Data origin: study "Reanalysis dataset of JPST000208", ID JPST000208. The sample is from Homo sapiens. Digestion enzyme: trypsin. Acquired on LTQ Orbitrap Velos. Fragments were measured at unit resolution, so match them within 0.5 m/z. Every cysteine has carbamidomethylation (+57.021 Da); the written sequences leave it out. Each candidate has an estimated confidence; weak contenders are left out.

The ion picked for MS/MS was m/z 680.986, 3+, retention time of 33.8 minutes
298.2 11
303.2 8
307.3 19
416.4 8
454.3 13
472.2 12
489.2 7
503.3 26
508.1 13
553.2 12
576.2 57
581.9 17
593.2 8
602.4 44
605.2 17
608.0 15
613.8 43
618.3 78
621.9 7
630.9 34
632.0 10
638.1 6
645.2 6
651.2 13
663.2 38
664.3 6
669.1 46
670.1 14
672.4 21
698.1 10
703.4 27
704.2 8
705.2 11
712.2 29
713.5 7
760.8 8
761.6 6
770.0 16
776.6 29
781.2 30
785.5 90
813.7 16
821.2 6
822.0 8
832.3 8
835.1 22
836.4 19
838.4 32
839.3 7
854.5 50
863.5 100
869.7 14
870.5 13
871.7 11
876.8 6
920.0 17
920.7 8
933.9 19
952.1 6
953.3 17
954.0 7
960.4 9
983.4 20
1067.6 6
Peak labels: {"y2": 303.2, "y3": 416.4, "b5-H2O": 454.3, "b5": 472.2, "y4": 503.3, "y15+++": 576.2, "b11-H2O++": 593.2, "b11++": 602.4, "y10++": 605.2, "y16+++": 613.8, "y5": 618.3, "b12-H2O++": 621.9, "b12++": 630.9, "b7 or b13-H2O++": 703.4, "y12++": 705.2, "b13++": 712.2, "b14-H2O++": 760.8, "b14++": 770.0, "y6": 781.2, "y13++": 785.5, "b15++": 813.7, "b8": 832.3, "y14++": 835.1, "y7": 838.4, "y7 isotope": 839.3, "y15++": 863.5, "b16++": 869.7, "y16++": 920.0, "b17++": 933.9, "y8": 953.3, "b9": 960.4}
Leading candidate: DSIGVCAEKQDGYDSLQR (prob. 0.99)
Modified residues: only the fixed ones
Matched intensity: 64%
Protein match: Cytokine receptor-like factor 3 (CRLF3, Q8IUI8)
Position in protein: 331-348
Measured neutral mass: 2039.936 Da
Order taken from the database: D1-S2, A7-E8